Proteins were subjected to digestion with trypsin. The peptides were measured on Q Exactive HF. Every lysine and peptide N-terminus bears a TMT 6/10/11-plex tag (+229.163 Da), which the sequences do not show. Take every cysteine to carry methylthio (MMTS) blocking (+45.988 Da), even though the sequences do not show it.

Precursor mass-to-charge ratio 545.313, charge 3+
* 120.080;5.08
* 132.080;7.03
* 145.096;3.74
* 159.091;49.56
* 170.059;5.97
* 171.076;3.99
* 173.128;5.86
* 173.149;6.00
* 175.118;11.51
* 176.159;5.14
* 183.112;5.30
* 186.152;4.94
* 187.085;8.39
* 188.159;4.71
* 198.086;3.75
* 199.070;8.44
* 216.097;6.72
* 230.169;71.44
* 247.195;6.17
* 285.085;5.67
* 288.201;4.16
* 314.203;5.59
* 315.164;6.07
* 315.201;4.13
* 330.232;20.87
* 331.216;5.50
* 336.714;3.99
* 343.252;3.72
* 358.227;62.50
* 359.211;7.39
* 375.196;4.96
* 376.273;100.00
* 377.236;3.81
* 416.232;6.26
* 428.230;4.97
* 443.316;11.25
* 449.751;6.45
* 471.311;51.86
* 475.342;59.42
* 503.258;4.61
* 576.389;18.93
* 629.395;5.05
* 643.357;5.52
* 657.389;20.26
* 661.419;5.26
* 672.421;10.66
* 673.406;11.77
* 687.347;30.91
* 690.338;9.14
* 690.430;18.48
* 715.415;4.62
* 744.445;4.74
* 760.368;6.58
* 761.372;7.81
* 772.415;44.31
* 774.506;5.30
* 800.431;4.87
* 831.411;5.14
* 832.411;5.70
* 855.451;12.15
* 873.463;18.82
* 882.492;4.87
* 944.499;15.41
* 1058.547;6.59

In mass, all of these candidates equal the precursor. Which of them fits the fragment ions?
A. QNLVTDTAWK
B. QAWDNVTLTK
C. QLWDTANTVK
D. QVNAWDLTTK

C, that is, QLWDTANTVK. Matched b and y ions stand at 2 for A, 2 for B, 11 for C and 2 for D.

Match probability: 99%
Interpreted peaks: [(159.091, "Imm-W"), (198.086, "int. NT-H2O"), (216.097, "int. NT"), (230.169, "tag ion"), (315.164, "int. NTV"), (330.232, "a1"), (336.714, "y4-H2O 2+"), (358.227, "b1"), (376.273, "y1"), (443.316, "a2"), (471.311, "b2"), (475.342, "y2"), (576.389, "y3"), (629.395, "a3"), (657.389, "b3"), (672.421, "y4-H2O"), (673.406, "y4-NH3"), (690.430, "y4"), (744.445, "y5-NH3"), (772.415, "b4"), (855.451, "b5-H2O"), (873.463, "b5"), (944.499, "b6"), (1058.547, "b7")]